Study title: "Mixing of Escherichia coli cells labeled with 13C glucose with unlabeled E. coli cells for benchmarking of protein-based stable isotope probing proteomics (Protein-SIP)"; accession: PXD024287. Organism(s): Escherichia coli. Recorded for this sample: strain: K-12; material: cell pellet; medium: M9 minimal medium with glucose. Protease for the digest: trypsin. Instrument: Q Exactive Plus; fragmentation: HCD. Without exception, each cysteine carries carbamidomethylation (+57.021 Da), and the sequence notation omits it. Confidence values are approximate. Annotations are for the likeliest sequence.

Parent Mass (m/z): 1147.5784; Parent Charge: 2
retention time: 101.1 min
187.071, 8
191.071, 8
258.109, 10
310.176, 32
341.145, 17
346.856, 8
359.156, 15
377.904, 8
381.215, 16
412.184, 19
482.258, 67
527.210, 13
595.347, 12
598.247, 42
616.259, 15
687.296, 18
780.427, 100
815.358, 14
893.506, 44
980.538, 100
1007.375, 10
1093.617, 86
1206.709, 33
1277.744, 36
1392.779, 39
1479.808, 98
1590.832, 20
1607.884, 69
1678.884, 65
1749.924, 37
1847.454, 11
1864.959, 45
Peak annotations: {"980.538": "y10", "780.427": "y8", "1479.808": "y15", "1093.617": "y11", "1607.884": "y16", "482.258": "y4", "1678.884": "y17", "1864.959": "y19", "893.506": "y9", "598.247": "b7-H2O", "1392.779": "y14", "1749.924": "y18", "1277.744": "y13", "1206.709": "y12", "310.176": "y2", "1590.832": "y16-NH3", "412.184": "b5-H2O", "687.296": "b8", "341.145": "b4-H2O", "381.215": "y3", "616.259": "b7", "359.156": "b4", "815.358": "b9", "527.210": "b6-H2O", "595.347": "y5", "258.109": "b3", "187.071": "b2"}
ID: GEATADAAQSDALLSLGGAITAYK - 99%
Chemical formula: C98H160N26O37
Theoretical neutral mass: 2293.1438 Da
Source protein: Iron uptake system component EfeO (efeO, Q8XAS6)
Protein's organism: Escherichia coli
Residues the ladder does not order: G1-E2, G17-A19, Y23-K24